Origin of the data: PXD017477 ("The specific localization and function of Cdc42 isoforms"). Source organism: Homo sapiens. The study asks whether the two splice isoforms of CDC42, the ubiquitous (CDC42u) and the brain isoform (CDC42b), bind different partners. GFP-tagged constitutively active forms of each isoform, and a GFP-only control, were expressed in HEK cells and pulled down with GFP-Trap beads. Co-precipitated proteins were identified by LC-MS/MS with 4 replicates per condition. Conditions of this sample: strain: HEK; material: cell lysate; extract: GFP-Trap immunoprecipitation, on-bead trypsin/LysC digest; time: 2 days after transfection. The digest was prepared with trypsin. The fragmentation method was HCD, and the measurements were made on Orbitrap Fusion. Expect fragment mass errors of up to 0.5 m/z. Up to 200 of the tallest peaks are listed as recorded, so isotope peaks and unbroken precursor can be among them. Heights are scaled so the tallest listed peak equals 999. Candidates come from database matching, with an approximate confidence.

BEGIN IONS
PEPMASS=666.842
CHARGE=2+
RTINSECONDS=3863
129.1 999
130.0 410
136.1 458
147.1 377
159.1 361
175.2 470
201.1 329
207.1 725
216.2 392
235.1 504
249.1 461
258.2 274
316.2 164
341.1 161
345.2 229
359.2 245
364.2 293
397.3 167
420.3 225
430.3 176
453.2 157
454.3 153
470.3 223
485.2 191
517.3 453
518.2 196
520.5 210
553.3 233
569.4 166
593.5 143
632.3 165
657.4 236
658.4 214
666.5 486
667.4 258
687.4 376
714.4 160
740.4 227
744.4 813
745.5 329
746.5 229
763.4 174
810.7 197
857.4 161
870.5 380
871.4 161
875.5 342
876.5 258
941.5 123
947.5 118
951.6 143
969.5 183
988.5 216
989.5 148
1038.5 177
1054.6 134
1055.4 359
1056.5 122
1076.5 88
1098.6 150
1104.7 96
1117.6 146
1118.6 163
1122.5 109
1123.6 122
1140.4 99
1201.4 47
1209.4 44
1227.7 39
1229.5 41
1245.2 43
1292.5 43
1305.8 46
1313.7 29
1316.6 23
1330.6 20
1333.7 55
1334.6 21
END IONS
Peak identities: 147.1 is y(1)+ +K; 470.3 is y(3)+ +WH; 569.4 is y(4)+ +V; 870.5 is y(7)+ +GML; 969.5 is y(8)+ +V; 485.2 is y(8)++; 1098.6 is y(9)+ +E; 235.1 is b(2)+ +SF; 364.2 is b(3)+ +E; 129.1 is y(1)-H2O+; 453.2 is y(3)-NH3+; 1227.7 is y(10)-H2O+; 207.1 is a(2)+; 159.1 is Imm-W; 871.4 is y(7)+ isotope
Interpretation: SFEVGMLVWHK
Confidence in the match: confident, 99%
Modified residues: none
Molecular formula: C63H93N15O15S
Monoisotopic mass: 1331.6696 Da
Intensity explained: 27%
Bond coverage: 6 of 10
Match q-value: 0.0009
From protein: PWWP domain-containing DNA repair factor 3A (PWWP3A, Q2TAK8)
Protein's organism: Homo sapiens
Measured neutral mass: 1331.669 Da
Order not shown by the fragments: S1-F2, G5-L7, W9-H10